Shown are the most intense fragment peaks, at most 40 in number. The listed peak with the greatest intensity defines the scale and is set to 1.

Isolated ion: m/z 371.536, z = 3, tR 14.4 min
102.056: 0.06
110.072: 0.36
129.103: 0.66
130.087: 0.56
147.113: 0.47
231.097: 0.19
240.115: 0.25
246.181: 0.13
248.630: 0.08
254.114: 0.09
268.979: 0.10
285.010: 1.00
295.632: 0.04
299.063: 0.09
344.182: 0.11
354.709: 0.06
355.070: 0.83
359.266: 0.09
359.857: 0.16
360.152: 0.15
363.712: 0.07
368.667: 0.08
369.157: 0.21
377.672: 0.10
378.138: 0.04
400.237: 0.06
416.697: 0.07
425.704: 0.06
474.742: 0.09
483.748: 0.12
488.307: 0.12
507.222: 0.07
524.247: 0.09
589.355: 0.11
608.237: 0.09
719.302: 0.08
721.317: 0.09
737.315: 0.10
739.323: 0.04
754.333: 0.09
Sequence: KEEHTELVK
Conf.: 99%
Chemical formula: C48H81N13O17
Calculated monoisotopic mass: 1111.5873 Da
Intensity explained: 56%
Backbone bonds with an ion: 6 of 8
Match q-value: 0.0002
Protein: (R)-2-hydroxyisocaproyl-CoA dehydratase beta subunit (hadC, Q5U923)
Residues whose order the peaks leave open: K1-E3
Fragment assignments:
102.056: 0.06 imm(E)
110.072: 0.36 imm(H)
129.103: 0.66 y1-H2O
130.087: 0.56 y1-NH3
147.113: 0.47 y1
231.097: 0.19 int TE
240.115: 0.25 n/a
246.181: 0.13 y2
248.630: 0.08 n/a
254.114: 0.09 b4-NH3²⁺
268.979: 0.10 n/a
285.010: 1.00 n/a
295.632: 0.04 n/a
299.063: 0.09 n/a
344.182: 0.11 int TEL
354.709: 0.06 y6-H2O²⁺
355.070: 0.83 n/a
359.266: 0.09 y3
359.857: 0.16 n/a
360.152: 0.15 n/a
363.712: 0.07 y6²⁺
368.667: 0.08 b6-H2O²⁺
369.157: 0.21 b6-NH3²⁺
377.672: 0.10 b6²⁺
378.138: 0.04 n/a
400.237: 0.06 n/a
416.697: 0.07 n/a
425.704: 0.06 b7-NH3²⁺
474.742: 0.09 b8-H2O²⁺
483.748: 0.12 b8²⁺
488.307: 0.12 y4
507.222: 0.07 b4-NH3
524.247: 0.09 b4
589.355: 0.11 y5
608.237: 0.09 n/a
719.302: 0.08 n/a
721.317: 0.09 n/a
737.315: 0.10 b6-NH3
739.323: 0.04 n/a
754.333: 0.09 b6

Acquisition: The sample analysed here came from Clostridioides difficile 630. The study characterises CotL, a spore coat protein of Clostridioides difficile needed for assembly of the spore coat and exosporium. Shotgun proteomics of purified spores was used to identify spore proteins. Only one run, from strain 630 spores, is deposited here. The sample: strain: 630; material: spores; extract: total spore proteins, urea 8 M. enzyme=trypsin. Fragmentation by HCD; spectra measured on Q Exactive HF.